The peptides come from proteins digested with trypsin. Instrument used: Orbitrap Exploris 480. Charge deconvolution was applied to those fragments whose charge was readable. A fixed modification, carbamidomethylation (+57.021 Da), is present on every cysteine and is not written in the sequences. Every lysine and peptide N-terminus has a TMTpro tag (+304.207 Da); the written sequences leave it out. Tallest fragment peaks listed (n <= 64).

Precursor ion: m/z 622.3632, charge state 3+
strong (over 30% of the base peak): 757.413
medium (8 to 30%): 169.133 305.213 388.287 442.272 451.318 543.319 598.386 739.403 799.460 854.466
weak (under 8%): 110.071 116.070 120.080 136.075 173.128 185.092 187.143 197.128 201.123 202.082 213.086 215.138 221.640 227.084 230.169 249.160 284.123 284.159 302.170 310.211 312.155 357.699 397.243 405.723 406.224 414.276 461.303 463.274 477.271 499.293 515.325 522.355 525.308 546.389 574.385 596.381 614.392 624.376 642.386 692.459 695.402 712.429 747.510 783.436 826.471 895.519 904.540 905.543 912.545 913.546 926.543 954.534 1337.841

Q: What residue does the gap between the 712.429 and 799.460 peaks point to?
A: Taking the difference yields 87.031, in agreement with serine (S), residue mass 87.032.

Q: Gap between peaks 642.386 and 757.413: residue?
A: That is a gap of 115.027, so it matches aspartate (D) (residue mass 115.027).

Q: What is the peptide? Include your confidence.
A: {"HTVDPVLSNFK": "99%"}

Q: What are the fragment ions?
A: Imm-H 110.071; Imm-F 120.080; int PV-CO 169.133; int TV-CO 173.128; int DP-CO 185.092; int PV 197.128; int TV 201.123; int SN 202.082; int DP 213.086; b1^2 221.640; tag ion 305.213; int PVL 310.211; int VDP 312.155; int PVLS 397.243; a1 414.276; b1 442.272; y1 451.318; b6^2 477.271; a2 515.325; b2-H2O 525.308; b2 543.319; y2 598.386; a3 614.392; b3-H2O 624.376; b3 642.386; y3-NH3 695.402; y3 712.429; b4-H2O 739.403; b4 757.413; y4 799.460; a5 826.471; b5 854.466; y5-NH3 895.519; y5 912.545

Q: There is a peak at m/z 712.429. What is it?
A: That's y3 at m/z 712.429, in other words the last 3 residues (NFK), charge 1+.